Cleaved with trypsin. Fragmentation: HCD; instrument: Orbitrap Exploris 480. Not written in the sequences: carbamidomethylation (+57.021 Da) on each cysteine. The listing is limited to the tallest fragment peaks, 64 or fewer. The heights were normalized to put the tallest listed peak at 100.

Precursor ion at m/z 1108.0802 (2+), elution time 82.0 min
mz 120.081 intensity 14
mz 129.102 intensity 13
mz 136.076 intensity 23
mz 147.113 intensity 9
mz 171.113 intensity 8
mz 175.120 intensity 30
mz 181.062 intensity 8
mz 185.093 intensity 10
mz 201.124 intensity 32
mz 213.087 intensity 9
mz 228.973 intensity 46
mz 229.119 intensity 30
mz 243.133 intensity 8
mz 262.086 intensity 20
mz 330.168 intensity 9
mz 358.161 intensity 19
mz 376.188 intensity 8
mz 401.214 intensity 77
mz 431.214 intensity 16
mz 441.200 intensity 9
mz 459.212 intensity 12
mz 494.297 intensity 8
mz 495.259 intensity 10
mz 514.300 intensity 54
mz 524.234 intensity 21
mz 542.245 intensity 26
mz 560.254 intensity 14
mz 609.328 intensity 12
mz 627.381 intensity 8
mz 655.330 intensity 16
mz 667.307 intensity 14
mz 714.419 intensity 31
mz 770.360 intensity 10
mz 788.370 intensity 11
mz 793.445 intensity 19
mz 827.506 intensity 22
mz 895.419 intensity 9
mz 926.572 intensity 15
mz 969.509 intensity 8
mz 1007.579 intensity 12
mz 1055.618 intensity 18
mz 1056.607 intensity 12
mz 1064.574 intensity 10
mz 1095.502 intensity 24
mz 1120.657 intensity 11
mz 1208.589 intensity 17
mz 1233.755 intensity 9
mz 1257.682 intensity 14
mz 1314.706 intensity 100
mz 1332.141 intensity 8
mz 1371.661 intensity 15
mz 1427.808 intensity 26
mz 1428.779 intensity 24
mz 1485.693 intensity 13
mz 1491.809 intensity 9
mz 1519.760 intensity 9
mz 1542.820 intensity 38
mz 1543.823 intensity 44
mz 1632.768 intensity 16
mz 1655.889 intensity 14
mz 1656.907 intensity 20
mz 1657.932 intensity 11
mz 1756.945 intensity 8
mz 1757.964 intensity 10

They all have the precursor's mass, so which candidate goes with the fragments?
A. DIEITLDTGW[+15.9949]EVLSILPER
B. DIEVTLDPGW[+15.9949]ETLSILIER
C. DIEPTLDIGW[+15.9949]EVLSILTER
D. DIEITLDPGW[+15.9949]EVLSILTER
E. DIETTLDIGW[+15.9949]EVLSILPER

E, peptide DIETTLDIGW[+15.9949]EVLSILPER. Per candidate, the matched b and y ions number 12 for A, 4 for B, 3 for C, 3 for D and 19 for E.

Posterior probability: 90%
Fragment matches: 171.113 [internal IG]; 175.120 [y1]; 201.124 [a2]; 229.119 [b2]; 243.133 [internal IE]; 330.168 [a3]; 358.161 [b3]; 401.214 [y3]; 431.214 [a4]; 441.200 [b4-H2O]; 459.212 [b4]; 514.300 [y4]; 542.245 [b5-H2O]; 560.254 [b5]; 627.381 [y5]; 655.330 [b6-H2O]; 714.419 [y6]; 770.360 [b7-H2O]; 788.370 [b7]; 827.506 [y7]; 926.572 [y8]; 1055.618 [y9]; 1257.682 [y10]; 1314.706 [y11]; 1427.808 [y12]; 1542.820 [y13]; 1543.823 [y13 13C]; 1655.889 [y14]; 1756.945 [y15]